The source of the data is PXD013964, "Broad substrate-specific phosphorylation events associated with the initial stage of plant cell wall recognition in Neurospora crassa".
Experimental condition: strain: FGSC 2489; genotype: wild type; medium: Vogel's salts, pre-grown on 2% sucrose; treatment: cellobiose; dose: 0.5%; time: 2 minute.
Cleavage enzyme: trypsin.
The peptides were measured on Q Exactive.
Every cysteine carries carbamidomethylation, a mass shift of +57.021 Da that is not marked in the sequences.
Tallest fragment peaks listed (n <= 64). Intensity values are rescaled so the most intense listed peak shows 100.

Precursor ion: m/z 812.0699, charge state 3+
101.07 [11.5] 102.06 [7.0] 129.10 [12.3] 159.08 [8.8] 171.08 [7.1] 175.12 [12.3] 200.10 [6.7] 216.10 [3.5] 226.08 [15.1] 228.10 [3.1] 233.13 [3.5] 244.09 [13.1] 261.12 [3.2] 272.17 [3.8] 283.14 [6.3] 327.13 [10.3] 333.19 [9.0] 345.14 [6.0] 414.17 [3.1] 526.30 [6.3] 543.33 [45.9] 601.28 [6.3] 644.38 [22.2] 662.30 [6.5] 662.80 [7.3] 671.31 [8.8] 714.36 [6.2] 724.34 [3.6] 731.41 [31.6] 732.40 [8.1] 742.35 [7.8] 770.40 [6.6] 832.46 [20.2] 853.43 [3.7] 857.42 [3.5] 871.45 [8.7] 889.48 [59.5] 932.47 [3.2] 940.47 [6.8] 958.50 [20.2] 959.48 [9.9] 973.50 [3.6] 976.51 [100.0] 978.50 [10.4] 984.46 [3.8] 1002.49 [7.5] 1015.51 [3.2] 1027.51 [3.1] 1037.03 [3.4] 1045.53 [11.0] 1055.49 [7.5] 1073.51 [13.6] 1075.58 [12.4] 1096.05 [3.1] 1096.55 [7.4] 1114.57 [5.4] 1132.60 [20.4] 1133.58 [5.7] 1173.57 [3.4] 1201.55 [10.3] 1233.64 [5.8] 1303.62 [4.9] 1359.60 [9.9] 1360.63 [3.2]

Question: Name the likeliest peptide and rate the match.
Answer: ENTSGPRPYAQTGVSGTSTPIGTR
Reliability: very strong, 99%

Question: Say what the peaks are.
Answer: 101.07 Imm-Q; 102.06 a1; 159.08 internal-TG; 175.12 y1; 200.10 internal-AQ; 216.10 a2; 226.08 b2-H2O; 233.13 internal-PY-CO; 244.09 b2; 261.12 internal-PY; 272.17 y5++; 327.13 b3-H2O; 333.19 y3; 345.14 b3; 414.17 b4-H2O; 526.30 y5-NH3; 543.33 y5; 601.28 b11++; 644.38 y6; 671.31 b13-H2O++; 724.34 b7-H2O; 731.41 y7; 742.35 b7; 832.46 y8; 871.45 y9-H2O; 889.48 y9; 958.50 y10-H2O; 959.48 y10-NH3; 973.50 y19++; 976.51 y10; 984.46 b9-H2O; 1037.03 y21-NH3++; 1045.53 y21++; 1055.49 b10-H2O; 1073.51 b10; 1075.58 y11; 1096.05 y22++; 1096.55 y22++ iso1; 1114.57 y12-H2O; 1132.60 y12; 1173.57 a11; 1201.55 b11; 1233.64 y13; 1359.60 b13

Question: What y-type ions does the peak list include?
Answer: y1, y3, y5, y6, y7, y8, y9, y10, y11, y12, y13, y19, y21 and y22.

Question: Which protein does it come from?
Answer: Ribonucleoside-diphosphate reductase large chain (rnr-1, Q9UW15), residues 789 to 812.

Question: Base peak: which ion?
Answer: The peak at m/z 976.51 comes from y10, that is, the last 10 residues (SGTSTPIGTR), charge 1+.